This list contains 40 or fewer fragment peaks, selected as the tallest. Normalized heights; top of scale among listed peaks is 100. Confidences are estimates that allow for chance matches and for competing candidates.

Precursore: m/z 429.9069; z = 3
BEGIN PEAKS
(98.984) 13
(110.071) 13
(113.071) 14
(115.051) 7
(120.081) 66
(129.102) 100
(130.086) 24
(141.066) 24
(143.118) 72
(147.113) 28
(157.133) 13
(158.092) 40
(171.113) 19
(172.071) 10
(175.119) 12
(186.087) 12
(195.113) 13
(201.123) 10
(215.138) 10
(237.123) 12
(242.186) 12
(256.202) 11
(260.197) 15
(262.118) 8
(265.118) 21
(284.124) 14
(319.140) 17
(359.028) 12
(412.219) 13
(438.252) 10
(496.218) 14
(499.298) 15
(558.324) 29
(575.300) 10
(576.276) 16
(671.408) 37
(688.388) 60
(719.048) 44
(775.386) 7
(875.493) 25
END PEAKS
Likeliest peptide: NALNGFLKPGEK
Confidence: good
Elemental formula: C58H94N16O17 | Cleavages seen: 5 of 11 | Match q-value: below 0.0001 | From protein: Oligomycin sensitivity conferral protein (G4LWT1) | Protein positions: 151-162 | Precursor neutral mass: 1286.699 Da
Labelled peaks: [(120.08, "immonium F"), (129.10, "y1-18"), (130.09, "y1-17"), (147.11, "y1"), (158.09, "a2"), (186.09, "b2"), (284.12, "int PGE"), (319.14, "int NGF"), (412.22, "y4-18"), (438.25, "y8^2+"), (558.32, "y5"), (671.41, "y6"), (875.49, "y8")]

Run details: Sample source (organism): Schistosoma mansoni. Experimental condition: material: esophageal fragment; time: adult, 45 days after mouse infection. For digestion, trypsin was used.